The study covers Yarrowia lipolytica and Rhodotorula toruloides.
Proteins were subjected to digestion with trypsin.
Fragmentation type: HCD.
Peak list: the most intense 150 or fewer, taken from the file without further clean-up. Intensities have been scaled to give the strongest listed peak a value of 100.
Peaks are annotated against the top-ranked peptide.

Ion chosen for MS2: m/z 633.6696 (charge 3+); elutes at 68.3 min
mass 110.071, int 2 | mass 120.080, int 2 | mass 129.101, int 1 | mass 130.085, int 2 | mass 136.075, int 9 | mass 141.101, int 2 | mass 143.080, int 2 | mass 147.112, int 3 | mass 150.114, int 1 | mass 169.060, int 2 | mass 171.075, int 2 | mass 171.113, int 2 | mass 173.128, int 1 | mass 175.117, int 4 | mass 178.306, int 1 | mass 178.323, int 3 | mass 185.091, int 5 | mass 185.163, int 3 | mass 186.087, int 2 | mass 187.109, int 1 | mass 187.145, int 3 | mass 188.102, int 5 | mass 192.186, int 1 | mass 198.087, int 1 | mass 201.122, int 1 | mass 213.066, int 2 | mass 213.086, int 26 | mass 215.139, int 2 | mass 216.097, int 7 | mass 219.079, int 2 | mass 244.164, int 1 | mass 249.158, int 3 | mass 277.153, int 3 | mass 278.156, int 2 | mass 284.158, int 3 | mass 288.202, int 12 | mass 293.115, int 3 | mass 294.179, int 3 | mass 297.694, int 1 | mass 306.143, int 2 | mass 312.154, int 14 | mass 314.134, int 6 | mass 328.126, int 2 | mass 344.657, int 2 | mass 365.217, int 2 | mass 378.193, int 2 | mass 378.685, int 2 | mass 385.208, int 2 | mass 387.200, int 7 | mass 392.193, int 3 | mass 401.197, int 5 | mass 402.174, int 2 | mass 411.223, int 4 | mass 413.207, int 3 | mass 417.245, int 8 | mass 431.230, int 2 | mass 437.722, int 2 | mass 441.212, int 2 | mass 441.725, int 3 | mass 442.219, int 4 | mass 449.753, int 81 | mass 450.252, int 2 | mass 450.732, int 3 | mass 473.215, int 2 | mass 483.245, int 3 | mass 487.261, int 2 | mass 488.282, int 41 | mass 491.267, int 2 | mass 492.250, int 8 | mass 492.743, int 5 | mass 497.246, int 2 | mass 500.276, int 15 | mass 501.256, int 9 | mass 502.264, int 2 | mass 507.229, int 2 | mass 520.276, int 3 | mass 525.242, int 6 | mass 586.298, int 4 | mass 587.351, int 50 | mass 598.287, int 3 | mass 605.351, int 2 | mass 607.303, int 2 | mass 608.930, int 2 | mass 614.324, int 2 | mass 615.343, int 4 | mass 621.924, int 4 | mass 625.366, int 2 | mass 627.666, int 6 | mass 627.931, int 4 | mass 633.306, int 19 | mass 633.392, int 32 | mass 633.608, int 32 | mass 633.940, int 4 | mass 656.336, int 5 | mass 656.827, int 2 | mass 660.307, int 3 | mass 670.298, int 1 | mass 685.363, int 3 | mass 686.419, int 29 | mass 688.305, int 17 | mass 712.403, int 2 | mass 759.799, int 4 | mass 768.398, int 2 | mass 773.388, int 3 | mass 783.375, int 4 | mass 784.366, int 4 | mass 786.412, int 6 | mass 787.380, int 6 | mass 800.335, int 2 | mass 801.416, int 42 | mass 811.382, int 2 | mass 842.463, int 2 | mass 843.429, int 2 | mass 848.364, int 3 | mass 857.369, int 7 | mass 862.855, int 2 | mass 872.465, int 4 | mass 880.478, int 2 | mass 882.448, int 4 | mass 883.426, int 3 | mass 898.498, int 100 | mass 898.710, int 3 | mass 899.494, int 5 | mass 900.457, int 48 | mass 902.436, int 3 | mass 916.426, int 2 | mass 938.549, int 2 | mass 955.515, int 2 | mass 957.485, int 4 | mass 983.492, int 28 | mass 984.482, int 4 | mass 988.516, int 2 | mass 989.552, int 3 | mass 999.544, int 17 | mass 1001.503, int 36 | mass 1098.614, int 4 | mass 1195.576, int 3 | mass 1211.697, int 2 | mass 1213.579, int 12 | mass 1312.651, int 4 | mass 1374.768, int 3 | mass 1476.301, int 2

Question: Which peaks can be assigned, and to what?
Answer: 175.117 = y_1, 288.202 = y_2, 417.245 = y_3, 488.282 = y_4, 587.351 = y_5, 294.179 = y_5++, 686.419 = y_6, 898.498 = y_8, 449.753 = y_8++, 999.544 = y_9, 500.276 = y_9++, 1098.614 = y_10, 1211.697 = y_11, 1374.768 = y_12, 842.463 = y_15++, 216.097 = b_2, 525.242 = b_5, 688.305 = b_6, 344.657 = b_6++, 401.197 = b_7++, 900.457 = b_8, 450.732 = b_8++, 1001.503 = b_9, 501.256 = b_9++, 1213.579 = b_11, 1312.651 = b_12, 656.827 = b_12++, 491.267 = y_9-H2O++, 198.087 = b_2-H2O, 507.229 = b_5-H2O, 670.298 = b_6-H2O, 783.375 = b_7-H2O, 784.366 = b_7-NH3, 392.193 = b_7-H2O++, 882.448 = b_8-H2O, 883.426 = b_8-NH3, 441.725 = b_8-H2O++, 442.219 = b_8-NH3++, 983.492 = b_9-H2O, 984.482 = b_9-NH3, 492.250 = b_9-H2O++, 492.743 = b_9-NH3++, 1195.576 = b_11-H2O, 598.287 = b_11-H2O++, 188.102 = a_2, 497.246 = a_5, 660.307 = a_6, 872.465 = a_8, 627.666 = precursor-H2O+++, 171.113 = int(VA), 173.128 = int(VT-CO), 185.091 = int(PD-CO), 201.122 = int(VT), 213.086 = int(PD), 249.158 = int(YL-CO), 277.153 = int(YL), 312.154 = int(PDV), 314.134 = int(TPD), 385.208 = int(DVVA), 402.174 = int(THY), 411.223 = int(PDVV), 473.215 = int(ATHY), 110.071 = imm H, 136.075 = imm Y, 450.252 = y_8++ iso1, 899.494 = y_8 iso1

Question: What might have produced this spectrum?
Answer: NTATHYLVTPDVVAELR
Match confidence: very high

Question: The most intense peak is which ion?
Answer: The ion observed at m/z 898.498 is y_8. It represents the last 8 residues (PDVVAELR), charge 1+.

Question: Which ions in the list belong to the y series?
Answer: y1, y2, y3, y4, y5, y6, y8, y9, y10, y11, y12 and y15.

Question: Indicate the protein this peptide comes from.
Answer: 20S-pre-rRNA D-site endonuclease NOB1 (Rt10032_c18g6001, A0A511KR38, Rhodotorula toruloides), residues 36 to 52 (shared; other genes: 3).